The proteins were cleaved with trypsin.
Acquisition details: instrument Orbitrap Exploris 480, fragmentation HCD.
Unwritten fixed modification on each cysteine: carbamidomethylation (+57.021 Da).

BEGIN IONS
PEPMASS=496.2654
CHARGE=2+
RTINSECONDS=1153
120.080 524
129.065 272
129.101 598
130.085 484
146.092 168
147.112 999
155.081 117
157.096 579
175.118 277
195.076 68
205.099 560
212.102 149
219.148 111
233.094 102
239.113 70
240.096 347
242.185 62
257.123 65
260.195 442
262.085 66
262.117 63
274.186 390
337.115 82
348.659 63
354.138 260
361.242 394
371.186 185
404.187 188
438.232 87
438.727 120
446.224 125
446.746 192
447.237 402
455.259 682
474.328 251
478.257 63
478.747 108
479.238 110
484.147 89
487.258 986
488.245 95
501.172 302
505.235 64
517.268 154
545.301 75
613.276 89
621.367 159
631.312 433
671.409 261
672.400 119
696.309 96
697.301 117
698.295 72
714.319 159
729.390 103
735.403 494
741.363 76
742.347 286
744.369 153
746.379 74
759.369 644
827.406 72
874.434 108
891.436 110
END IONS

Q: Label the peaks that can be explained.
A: 129.10: y_1-H2O; 130.09: y_1-NH3; 147.11: y_1; 239.11: b_2-H2O; 240.10: b_2-NH3; 242.19: y_2-H2O; 257.12: b_2; 260.20: y_2; 354.14: b_3-NH3; 361.24: y_3; 474.33: y_4; 487.26: precursor-H2O^2; 501.17: b_4-NH3; 613.28: b_5-H2O; 671.41: y_6-CH4SO; 714.32: b_6-H2O; 735.40: y_6; 827.41: b_7-H2O

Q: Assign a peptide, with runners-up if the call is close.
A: QQNM(ox)LTLK
Estimated probability: 99%

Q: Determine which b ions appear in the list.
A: b2.

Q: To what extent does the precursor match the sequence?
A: The calculated m/z is 496.2657, so the error is -0.6 ppm.

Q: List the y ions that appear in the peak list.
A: y1, y2, y3, y4 and y6.

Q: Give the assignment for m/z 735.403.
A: Peak m/z 735.403 -> y_6: the last 6 residues (NMLTLK), charge 1+.